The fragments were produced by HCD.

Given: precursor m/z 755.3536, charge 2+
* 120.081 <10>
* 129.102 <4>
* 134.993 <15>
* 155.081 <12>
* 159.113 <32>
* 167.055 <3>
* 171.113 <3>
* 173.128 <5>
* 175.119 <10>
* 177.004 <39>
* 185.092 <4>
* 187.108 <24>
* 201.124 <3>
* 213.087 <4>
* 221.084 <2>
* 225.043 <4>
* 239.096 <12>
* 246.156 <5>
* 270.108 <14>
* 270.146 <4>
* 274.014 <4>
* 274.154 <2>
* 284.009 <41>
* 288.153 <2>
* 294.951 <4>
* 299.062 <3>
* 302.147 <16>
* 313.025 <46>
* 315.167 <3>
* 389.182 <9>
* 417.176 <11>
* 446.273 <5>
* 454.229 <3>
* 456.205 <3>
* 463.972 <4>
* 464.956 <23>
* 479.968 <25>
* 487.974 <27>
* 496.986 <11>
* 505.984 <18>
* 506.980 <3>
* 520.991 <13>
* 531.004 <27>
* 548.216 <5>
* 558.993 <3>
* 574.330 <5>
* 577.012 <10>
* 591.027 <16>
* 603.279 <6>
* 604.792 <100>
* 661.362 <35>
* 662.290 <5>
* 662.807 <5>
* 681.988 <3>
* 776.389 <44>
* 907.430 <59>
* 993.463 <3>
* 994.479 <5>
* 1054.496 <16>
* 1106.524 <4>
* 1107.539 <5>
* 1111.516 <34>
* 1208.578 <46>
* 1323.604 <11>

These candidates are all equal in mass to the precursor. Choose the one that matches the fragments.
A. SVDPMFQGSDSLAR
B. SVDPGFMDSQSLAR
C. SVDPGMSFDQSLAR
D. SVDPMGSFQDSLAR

B; SVDPGFMDSQSLAR. How many b and y ions match? 8 for A, 15 for B, 11 for C and 8 for D.

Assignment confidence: confident
Annotation: 120.08 [Imm-F]; 155.08 [int. PG]; 159.11 [a2]; 173.13 [int. SL-CO]; 175.12 [y1]; 185.09 [int. DP-CO]; 187.11 [b2]; 201.12 [int. SL]; 213.09 [int. DP]; 246.16 [y2]; 270.11 [int. DPG]; 302.15 [int. PGF]; 417.18 [int. DPGF]; 446.27 [y4]; 456.21 [b5]; 548.22 [int. PGFMD]; 574.33 [y5]; 603.28 [b6]; 604.79 [y11++]; 661.36 [y6]; 776.39 [y7]; 907.43 [y8]; 1054.50 [y9]; 1111.52 [y10]; 1208.58 [y11]; 1323.60 [y12]